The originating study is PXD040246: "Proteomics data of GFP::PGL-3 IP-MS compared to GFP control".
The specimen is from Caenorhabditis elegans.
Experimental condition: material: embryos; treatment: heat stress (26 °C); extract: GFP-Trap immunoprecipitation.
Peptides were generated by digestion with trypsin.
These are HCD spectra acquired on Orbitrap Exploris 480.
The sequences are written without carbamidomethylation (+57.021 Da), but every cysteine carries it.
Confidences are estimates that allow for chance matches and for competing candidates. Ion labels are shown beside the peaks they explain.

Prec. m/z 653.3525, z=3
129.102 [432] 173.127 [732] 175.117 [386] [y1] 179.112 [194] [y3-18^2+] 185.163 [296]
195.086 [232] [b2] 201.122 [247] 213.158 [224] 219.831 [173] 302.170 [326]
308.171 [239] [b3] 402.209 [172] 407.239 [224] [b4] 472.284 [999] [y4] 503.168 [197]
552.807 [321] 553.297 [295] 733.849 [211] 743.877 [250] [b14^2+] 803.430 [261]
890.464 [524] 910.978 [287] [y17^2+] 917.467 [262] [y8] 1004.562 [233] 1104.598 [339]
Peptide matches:
  HGIVVIGEHVDKSDPSLR (prob. 90%)
Formula: C85H140N26O27
Explained intensity: 38%
From protein: DUF1308 domain-containing protein (CELE_F33G12.3, Q19987)
Location: 173-190
Protein's organism: Caenorhabditis elegans
Observed mass: 1957.036 Da
Residues whose order the peaks leave open: V5-V10, D11-D14, P15-L17